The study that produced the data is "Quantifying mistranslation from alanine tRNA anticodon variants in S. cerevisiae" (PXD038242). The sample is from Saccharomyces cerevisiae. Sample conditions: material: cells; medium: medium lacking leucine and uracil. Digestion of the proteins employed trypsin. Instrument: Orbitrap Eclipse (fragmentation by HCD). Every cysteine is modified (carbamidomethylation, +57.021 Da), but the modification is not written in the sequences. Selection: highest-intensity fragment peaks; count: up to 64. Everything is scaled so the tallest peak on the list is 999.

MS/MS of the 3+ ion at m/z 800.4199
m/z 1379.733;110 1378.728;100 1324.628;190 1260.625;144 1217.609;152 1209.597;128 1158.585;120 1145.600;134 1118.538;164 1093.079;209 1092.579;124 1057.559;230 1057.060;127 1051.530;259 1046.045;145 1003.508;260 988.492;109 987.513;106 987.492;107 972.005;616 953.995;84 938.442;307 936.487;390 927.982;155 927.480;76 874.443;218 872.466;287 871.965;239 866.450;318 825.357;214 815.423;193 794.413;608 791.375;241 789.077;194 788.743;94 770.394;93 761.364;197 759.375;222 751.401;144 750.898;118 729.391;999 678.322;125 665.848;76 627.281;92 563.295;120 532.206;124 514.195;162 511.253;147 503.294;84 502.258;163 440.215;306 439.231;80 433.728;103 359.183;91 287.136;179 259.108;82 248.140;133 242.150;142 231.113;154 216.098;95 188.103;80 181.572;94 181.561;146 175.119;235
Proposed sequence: QSAK(ac)AELEK(ac)LVDHHPEGLSAR
Probability: 90%
Other contenders: none
Modified residues: acetylation on K4 and acetylation on K9; Calculated monoisotopic mass: 2398.2241 Da; Precursor error: +5.7 ppm; Bond coverage: 15 of 20; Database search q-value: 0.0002; From protein: Probable proteasome subunit alpha type-7 (PRE10, P21242); Measured neutral mass: 2398.238 Da
Peak assignments: {"y1": 175.12, "a2": 188.10, "b2": 216.10, "int. AK(ac)": 242.15, "b3": 287.14, "y8^2": 433.73, "b4-18": 439.23, "b4-17": 440.22, "y9^2": 502.26, "y5": 503.29, "b5-17": 511.25, "y12^2": 665.85, "y7": 729.39, "y13^2": 750.90, "y13^2+i": 751.40, "precursor-18^3": 794.41, "y14^2": 815.42, "y8": 866.45, "y15^2": 871.97, "y15^2+i": 872.47, "y16-18^2": 927.48, "y16-17^2": 927.98, "y16^2": 936.49, "y17^2": 972.01, "y9": 1003.51, "y18^2": 1057.06, "y18^2+i": 1057.56, "y19^2": 1092.58, "y19^2+i": 1093.08, "y10": 1118.54, "y11": 1217.61, "b12-18": 1378.73, "b12-18+i": 1379.73}